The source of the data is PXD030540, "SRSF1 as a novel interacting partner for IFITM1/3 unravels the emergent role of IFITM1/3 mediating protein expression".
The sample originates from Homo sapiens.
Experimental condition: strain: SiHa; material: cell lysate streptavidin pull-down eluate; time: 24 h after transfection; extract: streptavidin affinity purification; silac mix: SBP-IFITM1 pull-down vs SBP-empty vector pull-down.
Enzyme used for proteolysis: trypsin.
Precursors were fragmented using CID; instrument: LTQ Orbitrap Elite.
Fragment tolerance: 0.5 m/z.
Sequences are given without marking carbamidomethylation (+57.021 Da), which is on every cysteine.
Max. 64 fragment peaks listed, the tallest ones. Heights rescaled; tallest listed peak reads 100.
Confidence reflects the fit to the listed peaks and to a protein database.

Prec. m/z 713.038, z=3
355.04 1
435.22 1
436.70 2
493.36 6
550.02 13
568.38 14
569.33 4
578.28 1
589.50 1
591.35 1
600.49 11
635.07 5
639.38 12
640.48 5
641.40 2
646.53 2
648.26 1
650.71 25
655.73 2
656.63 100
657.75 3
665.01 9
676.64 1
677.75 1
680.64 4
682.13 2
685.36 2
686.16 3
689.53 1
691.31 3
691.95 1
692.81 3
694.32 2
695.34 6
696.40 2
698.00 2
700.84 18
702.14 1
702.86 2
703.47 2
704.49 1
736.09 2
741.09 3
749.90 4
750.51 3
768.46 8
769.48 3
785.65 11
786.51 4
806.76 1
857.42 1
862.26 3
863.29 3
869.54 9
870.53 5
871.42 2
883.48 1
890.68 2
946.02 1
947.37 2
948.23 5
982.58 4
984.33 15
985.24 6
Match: none found
Observed mass: 2136.092 Da